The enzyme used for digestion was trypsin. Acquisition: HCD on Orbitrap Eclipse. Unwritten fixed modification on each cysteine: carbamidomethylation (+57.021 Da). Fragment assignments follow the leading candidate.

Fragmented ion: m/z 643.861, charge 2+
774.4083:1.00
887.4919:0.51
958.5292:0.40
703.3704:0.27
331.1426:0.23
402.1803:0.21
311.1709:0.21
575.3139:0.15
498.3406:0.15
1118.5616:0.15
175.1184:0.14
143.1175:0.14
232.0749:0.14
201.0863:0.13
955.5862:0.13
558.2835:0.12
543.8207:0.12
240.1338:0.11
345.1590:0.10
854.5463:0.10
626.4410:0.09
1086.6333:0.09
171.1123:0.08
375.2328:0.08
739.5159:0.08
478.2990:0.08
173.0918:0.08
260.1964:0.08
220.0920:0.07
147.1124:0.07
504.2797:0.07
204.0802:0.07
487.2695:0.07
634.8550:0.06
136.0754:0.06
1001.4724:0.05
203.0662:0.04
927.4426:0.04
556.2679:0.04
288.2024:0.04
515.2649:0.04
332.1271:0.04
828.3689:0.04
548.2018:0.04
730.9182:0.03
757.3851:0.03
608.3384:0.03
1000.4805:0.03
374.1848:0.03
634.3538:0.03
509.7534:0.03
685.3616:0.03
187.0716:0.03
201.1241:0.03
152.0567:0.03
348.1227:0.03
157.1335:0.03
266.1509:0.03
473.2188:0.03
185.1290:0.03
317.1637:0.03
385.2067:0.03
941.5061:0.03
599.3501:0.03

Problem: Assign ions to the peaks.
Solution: 175.1184 [y1] | 288.2024 [y2] | 498.3406 [y4] | 626.4410 [y5] | 739.5159 [y6] | 854.5463 [y7] | 955.5862 [y8] | 478.2990 [y8²⁺] | 1086.6333 [y9] | 543.8207 [y9²⁺] | 608.3384 [y10²⁺] | 201.0863 [b2] | 332.1271 [b3] | 548.2018 [b5] | 173.0918 [a2] | 634.8550 [precursor-H2O²⁺] | 348.1227 [MTD internal]

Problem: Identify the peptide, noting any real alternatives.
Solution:
* AEMTDIKPILR (99%)

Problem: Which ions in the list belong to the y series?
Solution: y1, y2, y4, y5, y6, y7, y8, y9 and y10.

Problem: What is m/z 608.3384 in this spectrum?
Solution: The m/z 608.3384 peak is y10²⁺, meaning the last 10 residues (EMTDIKPILR), charge 2+.

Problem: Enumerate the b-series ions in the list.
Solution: b2, b3 and b5.